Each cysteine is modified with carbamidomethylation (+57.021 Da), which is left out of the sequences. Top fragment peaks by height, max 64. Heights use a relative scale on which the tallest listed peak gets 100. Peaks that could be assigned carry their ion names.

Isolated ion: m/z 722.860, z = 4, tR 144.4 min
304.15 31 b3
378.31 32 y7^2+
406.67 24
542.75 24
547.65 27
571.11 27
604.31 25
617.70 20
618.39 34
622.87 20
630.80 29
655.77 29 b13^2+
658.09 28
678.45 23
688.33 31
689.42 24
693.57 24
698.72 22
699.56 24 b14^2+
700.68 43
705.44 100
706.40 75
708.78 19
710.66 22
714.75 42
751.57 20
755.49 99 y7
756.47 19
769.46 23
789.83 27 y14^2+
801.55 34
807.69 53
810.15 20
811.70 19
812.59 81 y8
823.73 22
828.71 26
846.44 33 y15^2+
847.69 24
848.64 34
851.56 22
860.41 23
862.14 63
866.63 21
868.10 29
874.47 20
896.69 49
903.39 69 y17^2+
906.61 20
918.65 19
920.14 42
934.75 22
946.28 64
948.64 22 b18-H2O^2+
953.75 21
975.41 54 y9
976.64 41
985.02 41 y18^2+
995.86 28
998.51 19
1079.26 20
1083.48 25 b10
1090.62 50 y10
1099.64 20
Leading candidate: GFVFPGSDIYGGLSNTWDYGPLGVELK
How sure: near certain
PTMs: none
Formula: C136H194N30O40
Theoretical neutral mass: 2887.4069 Da
Organism: Staphylococcus aureus
Observed mass: 2887.411 Da
Order not fixed by the main ion series: G1-V3, F4-I9, N15-W17, P21-K27

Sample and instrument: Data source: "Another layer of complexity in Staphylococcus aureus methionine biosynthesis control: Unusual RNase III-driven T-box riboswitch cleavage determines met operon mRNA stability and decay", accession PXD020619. Taxon: Staphylococcus aureus subsp. aureus str. Newman. Proteolytic enzyme: trypsin. Fragmented using CID. Fragment m/z values are accurate only to about 0.5.